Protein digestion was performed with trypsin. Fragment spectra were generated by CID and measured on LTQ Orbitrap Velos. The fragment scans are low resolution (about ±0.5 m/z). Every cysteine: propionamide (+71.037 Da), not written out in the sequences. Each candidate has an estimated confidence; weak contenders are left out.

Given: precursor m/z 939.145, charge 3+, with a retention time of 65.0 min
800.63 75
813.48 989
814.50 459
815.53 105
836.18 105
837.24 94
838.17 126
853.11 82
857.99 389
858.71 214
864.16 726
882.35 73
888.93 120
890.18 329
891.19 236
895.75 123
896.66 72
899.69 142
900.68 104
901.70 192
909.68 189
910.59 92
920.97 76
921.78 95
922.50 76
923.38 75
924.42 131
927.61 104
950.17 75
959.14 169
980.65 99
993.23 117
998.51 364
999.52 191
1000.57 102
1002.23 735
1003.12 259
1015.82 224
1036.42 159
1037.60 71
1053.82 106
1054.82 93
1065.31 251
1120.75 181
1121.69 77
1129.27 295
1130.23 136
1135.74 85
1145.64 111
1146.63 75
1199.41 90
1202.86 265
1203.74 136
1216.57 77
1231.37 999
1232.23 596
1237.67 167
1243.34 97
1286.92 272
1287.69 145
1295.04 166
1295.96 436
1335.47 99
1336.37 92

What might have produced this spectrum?
#1 ILQGFQVLHPM(ox)GFDAFGQPAENAAIK: 0.99

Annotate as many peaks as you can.
b14++ = 800.63; y8 = 813.48; y8 13C = 814.50; b15++ = 836.18; y24+++ = 864.16; y17++ = 890.18; b16++ = 909.68; y18-H2O++ = 950.17; y18++ = 959.14; y10 = 998.51; y10 13C = 999.52; b18++ = 1002.23; y19++ = 1015.82; y20++ = 1065.31; y21++ = 1129.27; y11 = 1145.64; y11 13C = 1146.63; y22++ = 1202.86; y12 = 1216.57; y23++ = 1231.37; b23++ = 1243.34; y24++ = 1295.04; b25++ = 1335.47

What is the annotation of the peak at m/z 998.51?
The ion y10 gives the peak at m/z 998.51; it corresponds to the last 10 residues (GQPAENAAIK), charge 1+.

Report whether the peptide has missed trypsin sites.
No site was missed.

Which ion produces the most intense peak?
The peak at m/z 1231.37 is the ion y23++, which here means the last 23 residues (GFQVLHPMGFDAFGQPAENAAIK), charge 2+.

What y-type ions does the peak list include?
y8, y10, y11, y12, y17, y18, y19, y20, y21, y22, y23 and y24.